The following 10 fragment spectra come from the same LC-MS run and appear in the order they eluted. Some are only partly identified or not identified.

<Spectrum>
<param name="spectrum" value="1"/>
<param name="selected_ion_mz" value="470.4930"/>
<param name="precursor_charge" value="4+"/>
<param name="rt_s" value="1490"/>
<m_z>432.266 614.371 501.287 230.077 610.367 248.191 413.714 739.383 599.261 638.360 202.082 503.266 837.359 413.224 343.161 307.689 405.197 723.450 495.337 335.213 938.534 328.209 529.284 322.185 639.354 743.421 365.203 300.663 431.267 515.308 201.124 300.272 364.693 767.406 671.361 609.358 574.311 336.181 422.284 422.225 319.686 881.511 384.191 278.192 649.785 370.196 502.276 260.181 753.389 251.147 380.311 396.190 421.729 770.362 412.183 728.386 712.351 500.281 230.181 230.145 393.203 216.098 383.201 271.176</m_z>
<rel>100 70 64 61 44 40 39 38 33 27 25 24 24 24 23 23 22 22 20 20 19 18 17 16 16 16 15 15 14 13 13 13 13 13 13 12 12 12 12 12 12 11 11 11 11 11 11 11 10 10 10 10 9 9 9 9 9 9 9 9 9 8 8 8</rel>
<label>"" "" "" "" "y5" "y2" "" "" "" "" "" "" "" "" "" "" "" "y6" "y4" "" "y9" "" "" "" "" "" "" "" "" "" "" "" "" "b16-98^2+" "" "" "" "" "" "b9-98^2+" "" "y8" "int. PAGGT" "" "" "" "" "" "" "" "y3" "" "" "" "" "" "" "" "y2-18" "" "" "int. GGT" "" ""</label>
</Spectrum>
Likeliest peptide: TADGR[+6.0201]VS[+79.9663]PAGGTLDDK[+4.0251]PK[+4.0251] - probable, 85%; else T[+79.9663]ADGR[+6.0201]VSPAGGTLDDK[+4.0251]PK[+4.0251] - unlikely, 5%
Localization is not certain.
Modified residues: a heavy SILAC label on R5, phosphorylation on S7, a SILAC label on K16 and a SILAC label on K18

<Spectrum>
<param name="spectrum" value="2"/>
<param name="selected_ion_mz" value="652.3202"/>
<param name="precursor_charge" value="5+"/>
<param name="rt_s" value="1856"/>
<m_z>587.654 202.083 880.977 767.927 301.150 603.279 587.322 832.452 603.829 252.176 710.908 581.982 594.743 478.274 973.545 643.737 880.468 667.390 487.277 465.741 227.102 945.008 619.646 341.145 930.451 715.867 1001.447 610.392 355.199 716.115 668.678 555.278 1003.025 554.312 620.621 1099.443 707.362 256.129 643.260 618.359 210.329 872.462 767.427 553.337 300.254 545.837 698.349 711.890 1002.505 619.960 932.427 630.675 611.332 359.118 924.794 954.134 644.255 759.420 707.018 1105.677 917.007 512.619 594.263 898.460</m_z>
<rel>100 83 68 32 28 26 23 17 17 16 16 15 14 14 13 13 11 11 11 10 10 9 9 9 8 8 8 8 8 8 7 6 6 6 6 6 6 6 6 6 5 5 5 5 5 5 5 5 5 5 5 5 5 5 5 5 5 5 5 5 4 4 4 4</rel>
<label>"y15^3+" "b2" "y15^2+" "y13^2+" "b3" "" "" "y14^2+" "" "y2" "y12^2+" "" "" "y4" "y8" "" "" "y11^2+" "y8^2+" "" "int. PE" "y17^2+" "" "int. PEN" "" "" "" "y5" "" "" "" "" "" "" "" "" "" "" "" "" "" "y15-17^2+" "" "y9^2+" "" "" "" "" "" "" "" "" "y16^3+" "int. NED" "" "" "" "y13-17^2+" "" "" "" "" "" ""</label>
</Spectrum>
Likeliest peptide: SNVVS[+79.9663]PTK[+4.0251]NEDNGAPENSVEK[+4.0251]PHEK[+4.0251]PEAR[+6.0201] - likely, 80%; else SNVVSPT[+79.9663]K[+4.0251]NEDNGAPENSVEK[+4.0251]PHEK[+4.0251]PEAR[+6.0201] - unlikely, 5%
Localization is not certain.

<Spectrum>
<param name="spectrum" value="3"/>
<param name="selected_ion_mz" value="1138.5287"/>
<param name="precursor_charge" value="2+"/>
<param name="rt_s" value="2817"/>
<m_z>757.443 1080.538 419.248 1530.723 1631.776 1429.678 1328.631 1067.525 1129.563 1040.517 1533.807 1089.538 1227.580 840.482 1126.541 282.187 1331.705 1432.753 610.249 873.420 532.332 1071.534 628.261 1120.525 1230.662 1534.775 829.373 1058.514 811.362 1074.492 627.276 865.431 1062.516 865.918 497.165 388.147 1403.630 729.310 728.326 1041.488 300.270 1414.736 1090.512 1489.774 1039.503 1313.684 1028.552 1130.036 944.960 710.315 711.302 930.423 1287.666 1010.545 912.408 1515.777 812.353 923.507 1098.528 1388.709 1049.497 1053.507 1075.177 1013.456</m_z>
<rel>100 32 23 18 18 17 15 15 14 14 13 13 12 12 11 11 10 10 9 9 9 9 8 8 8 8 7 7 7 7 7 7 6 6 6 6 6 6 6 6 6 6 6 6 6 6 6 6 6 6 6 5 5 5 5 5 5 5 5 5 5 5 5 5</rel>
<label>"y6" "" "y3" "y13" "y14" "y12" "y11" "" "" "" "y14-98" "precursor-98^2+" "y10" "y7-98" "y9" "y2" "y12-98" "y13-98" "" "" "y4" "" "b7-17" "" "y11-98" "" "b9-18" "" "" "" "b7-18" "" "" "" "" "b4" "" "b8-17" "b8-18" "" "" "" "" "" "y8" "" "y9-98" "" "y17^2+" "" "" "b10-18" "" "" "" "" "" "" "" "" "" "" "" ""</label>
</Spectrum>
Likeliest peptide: TGNDGSLTTTTTSTT[+79.9663]PQLHTR[+6.0201] - confident, 98%
Modified residues: phosphorylation on T15 and a heavy SILAC label on R21

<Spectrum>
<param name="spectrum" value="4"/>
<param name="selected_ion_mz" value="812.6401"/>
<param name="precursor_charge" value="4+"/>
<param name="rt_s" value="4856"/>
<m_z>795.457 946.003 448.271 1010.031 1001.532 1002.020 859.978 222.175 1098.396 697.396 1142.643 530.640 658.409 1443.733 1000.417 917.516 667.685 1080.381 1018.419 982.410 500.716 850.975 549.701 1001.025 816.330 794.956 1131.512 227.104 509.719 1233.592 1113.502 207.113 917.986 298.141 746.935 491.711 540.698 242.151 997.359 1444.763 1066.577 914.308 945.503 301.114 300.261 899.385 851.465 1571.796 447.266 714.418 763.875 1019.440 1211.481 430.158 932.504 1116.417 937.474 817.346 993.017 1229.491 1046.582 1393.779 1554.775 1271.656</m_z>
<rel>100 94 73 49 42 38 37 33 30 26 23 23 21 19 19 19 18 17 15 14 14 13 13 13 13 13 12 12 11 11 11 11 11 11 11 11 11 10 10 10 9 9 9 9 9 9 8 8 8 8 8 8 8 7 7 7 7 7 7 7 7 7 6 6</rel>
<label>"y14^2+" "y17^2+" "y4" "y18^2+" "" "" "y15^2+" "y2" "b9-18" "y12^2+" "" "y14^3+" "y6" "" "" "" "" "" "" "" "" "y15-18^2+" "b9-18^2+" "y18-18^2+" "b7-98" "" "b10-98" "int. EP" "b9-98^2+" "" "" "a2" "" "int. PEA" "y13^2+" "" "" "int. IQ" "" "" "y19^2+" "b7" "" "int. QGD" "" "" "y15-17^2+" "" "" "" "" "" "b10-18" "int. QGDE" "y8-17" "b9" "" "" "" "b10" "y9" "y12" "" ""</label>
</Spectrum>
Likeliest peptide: SFS[+79.9663]M[+15.9949]HDLTTIQGDEPVGQR[+6.0201]PYQPLPEAK[+4.0251] - possible, 50%; else S[+79.9663]FSM[+15.9949]HDLTTIQGDEPVGQR[+6.0201]PYQPLPEAK[+4.0251] - possible, 40%
Localization is not certain.

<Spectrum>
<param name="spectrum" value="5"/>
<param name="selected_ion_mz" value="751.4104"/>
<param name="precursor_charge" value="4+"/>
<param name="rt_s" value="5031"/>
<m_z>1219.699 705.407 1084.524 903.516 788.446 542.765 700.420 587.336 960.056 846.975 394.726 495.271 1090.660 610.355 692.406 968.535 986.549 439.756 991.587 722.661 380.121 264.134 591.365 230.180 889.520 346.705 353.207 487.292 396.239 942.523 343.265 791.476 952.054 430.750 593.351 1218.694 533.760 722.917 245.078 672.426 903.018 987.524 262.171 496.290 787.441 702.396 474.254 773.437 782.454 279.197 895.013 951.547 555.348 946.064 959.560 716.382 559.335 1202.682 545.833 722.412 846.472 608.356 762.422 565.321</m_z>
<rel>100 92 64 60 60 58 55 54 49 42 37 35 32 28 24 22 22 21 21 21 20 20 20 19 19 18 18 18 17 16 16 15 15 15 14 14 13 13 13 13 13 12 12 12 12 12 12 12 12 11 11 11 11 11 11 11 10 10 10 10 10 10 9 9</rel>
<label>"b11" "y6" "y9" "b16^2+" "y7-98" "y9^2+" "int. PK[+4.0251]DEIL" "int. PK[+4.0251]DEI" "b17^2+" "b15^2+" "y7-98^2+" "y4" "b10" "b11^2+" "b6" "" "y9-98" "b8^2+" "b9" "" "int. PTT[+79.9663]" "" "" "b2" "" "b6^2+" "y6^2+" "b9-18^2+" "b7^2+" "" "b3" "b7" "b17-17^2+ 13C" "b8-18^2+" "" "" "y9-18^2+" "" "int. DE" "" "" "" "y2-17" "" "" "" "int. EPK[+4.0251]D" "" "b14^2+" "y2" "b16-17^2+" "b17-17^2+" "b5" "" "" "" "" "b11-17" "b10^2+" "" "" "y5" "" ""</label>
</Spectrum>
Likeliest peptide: K[+4.0251]PLPDHVSIVEPK[+4.0251]DEILPTT[+79.9663]PISEQK[+4.0251] - confident, 98%
Modified residues: a SILAC label on K1, a SILAC label on K13, phosphorylation on T20 and a SILAC label on K26

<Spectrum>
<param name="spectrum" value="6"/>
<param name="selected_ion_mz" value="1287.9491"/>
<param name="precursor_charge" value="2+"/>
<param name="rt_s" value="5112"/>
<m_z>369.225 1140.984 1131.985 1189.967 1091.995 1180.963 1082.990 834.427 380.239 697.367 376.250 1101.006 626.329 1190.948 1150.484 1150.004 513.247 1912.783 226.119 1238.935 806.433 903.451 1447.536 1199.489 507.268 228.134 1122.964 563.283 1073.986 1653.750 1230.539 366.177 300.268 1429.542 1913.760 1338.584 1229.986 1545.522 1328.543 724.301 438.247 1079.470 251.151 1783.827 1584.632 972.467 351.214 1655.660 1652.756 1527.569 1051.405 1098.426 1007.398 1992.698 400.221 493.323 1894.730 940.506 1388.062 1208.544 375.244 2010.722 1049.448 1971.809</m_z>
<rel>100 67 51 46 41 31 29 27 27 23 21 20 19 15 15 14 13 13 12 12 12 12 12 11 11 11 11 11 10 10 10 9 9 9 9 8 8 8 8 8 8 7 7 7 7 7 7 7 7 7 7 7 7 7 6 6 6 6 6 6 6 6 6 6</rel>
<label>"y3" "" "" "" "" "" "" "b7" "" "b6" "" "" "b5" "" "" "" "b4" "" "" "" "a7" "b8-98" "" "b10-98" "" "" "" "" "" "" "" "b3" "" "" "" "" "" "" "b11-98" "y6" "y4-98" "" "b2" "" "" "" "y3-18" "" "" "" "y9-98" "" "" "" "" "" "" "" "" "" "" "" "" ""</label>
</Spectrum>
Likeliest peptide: LHDFLAHS[+79.9663]S[+79.9663]EES[+79.9663]EETSS[+79.9663]PPR - probable, 90%
Modified residues: phosphorylation on S8, phosphorylation on S9, phosphorylation on S12 and phosphorylation on S17

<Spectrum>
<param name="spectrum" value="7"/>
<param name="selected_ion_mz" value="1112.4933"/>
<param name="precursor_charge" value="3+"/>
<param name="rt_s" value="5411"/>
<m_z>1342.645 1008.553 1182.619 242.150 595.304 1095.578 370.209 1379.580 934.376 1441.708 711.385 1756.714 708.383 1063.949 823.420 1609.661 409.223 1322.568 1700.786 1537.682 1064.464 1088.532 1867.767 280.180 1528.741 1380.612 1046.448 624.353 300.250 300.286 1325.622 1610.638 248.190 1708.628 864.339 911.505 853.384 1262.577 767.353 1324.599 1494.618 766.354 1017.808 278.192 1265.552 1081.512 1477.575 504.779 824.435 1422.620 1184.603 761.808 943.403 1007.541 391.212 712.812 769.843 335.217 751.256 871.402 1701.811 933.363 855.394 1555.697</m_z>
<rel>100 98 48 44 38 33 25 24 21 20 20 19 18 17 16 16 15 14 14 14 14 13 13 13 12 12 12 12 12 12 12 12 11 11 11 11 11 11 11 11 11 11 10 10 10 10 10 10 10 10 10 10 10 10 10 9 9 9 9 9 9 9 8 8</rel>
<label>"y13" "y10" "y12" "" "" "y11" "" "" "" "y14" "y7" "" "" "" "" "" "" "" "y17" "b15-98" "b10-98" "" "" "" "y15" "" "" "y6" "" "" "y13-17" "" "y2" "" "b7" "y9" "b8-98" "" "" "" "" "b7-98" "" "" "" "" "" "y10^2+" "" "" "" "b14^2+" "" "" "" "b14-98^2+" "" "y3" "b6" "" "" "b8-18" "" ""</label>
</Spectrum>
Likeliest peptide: DMSS[+79.9663]LHISPNSDTGLGDSVC[+57.0215]SSPSISSTTSPK[+4.0251] - possible, 55%; else DMS[+79.9663]SLHISPNSDTGLGDSVC[+57.0215]SSPSISSTTSPK[+4.0251] - possible, 40%
Localization is not certain.

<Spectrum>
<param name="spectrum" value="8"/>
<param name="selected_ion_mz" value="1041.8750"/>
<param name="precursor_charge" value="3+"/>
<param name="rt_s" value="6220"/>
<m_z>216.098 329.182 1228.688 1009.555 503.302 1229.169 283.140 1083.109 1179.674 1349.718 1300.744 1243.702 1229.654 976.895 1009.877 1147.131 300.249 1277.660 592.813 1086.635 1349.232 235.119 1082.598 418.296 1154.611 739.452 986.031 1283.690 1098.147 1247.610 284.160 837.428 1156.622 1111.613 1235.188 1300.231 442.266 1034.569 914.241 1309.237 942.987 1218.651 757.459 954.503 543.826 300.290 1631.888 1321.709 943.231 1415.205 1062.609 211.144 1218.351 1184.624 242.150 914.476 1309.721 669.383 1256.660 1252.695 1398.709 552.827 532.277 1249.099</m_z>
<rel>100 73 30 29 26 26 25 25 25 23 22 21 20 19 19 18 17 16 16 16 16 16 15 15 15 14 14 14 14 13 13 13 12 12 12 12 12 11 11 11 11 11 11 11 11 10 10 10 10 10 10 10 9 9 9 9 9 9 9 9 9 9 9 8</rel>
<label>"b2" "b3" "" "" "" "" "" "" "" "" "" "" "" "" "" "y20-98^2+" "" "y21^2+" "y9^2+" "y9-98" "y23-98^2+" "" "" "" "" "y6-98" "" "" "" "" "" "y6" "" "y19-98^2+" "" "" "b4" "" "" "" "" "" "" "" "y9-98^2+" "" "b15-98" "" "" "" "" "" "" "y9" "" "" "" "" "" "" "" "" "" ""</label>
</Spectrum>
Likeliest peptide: TNILQYASTR[+6.0201]PPTLS[+79.9663]PIPHIPR[+6.0201]S[+79.9663]PYK[+4.0251] - likely, 65%; else TNILQYAS[+79.9663]TR[+6.0201]PPTLSPIPHIPR[+6.0201]S[+79.9663]PYK[+4.0251] - unlikely, 10%; else TNILQYASTR[+6.0201]PPT[+79.9663]LSPIPHIPR[+6.0201]S[+79.9663]PYK[+4.0251] - unlikely, 10%; else TNILQYAST[+79.9663]R[+6.0201]PPTLSPIPHIPR[+6.0201]S[+79.9663]PYK[+4.0251] - unlikely, 5%
Localization is not certain.

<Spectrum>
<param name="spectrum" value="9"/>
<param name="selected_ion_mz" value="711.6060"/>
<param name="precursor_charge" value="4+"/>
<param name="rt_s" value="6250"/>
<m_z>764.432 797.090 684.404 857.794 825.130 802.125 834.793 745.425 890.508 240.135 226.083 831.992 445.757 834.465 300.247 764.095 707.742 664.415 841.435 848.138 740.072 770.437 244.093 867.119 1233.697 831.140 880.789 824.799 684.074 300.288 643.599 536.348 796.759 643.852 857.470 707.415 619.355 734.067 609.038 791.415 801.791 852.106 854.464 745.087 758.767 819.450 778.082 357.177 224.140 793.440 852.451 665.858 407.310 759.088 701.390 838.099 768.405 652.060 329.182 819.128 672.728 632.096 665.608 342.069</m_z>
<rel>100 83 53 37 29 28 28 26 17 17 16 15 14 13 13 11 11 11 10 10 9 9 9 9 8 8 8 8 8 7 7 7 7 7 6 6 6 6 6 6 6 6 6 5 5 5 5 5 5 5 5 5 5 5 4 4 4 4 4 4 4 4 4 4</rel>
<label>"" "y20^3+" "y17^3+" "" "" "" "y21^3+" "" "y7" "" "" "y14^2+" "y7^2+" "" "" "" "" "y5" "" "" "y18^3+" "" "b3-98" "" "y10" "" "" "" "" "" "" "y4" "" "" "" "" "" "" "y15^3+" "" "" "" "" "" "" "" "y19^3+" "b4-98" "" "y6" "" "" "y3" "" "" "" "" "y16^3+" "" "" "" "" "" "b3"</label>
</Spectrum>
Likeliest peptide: S[+79.9663]SSLGNS[+79.9663]PER[+6.0201]GPLR[+6.0201]PFVPEQELLR[+6.0201] - unlikely, 35%; else SS[+79.9663]SLGNS[+79.9663]PER[+6.0201]GPLR[+6.0201]PFVPEQELLR[+6.0201] - unlikely, 35%; else SSS[+79.9663]LGNS[+79.9663]PER[+6.0201]GPLR[+6.0201]PFVPEQELLR[+6.0201] - unlikely, 25%
Localization is not certain.

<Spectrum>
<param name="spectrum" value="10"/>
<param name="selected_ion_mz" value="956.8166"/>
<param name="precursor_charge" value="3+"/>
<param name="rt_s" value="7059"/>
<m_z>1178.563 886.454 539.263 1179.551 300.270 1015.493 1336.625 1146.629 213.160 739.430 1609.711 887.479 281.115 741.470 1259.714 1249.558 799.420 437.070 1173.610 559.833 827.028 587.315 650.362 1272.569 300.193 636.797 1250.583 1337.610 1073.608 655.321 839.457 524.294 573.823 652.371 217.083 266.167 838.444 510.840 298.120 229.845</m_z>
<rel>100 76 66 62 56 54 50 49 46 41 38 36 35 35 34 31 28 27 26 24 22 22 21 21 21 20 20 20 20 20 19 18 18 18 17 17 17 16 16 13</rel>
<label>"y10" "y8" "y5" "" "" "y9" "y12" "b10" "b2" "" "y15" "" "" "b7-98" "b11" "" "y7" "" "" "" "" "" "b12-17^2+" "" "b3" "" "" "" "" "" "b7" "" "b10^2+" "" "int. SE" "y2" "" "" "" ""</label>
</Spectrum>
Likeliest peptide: VLSPLR[+6.0201]S[+79.9663]PPLIGSESAYESFLSADDK[+4.0251] - likely, 80%; else VLS[+79.9663]PLR[+6.0201]SPPLIGSESAYESFLSADDK[+4.0251] - unlikely, 10%
Localization is not certain.

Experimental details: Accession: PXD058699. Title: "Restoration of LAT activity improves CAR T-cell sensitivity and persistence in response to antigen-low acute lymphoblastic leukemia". The sample under study is from Homo sapiens. Sample details: strain: Jurkat (CD22BBz CAR clone) co-incubated with NALM6; material: cells; time: 15 min co-incubation; extract: phosphopeptides (TiO2 and Fe-NTA enrichment); fraction: high pH fraction 5. Proteolytic enzyme: trypsin. For these measurements the instrument was Q Exactive HF-X and fragmentation was done by HCD.